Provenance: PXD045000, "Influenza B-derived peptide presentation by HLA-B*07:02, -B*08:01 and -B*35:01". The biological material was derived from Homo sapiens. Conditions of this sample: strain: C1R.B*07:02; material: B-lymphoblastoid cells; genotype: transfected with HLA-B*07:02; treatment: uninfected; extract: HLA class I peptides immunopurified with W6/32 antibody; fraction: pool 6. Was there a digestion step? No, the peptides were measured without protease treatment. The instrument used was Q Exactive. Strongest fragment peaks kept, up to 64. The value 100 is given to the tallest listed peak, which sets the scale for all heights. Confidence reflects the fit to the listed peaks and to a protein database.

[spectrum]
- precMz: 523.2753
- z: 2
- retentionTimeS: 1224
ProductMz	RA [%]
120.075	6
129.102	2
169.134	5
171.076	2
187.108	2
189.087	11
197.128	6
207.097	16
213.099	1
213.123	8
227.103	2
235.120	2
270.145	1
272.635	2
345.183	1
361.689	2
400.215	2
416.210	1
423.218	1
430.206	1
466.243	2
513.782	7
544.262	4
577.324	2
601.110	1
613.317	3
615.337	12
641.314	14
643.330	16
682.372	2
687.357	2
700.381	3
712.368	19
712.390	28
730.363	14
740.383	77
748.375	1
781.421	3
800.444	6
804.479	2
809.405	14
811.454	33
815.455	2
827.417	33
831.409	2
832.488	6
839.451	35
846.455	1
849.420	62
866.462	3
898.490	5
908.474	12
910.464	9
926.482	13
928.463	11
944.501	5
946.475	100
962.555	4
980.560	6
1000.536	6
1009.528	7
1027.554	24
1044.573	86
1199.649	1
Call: VPHRSYVST [secure, 99%]
PTMs: none; Theoretical neutral mass: 1044.5352 Da; Error: +0.8 ppm; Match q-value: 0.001; Organism: Homo sapiens
Ions assigned: 946.475 is y(8); 740.383 is b(6); 849.420 is y(7); 839.451 is b(7); 811.454 is a(7); 712.390 is a(6); 712.368 is y(6); 207.097 is y(2); 641.314 is int. PHRSY; 926.482 is b(8); 908.474 is b(8)-H2O; 928.463 is y(8)-H2O; 189.087 is y(2)-H2O; 197.128 is b(2); 898.490 is a(8); 169.134 is a(2); 544.262 is int. HRSY; 577.324 is b(5); 361.689 is b(6)-H2O++; 235.120 is int. PH; 187.108 is int. VS; 831.409 is y(7)-H2O; 416.210 is y(7)-H2O++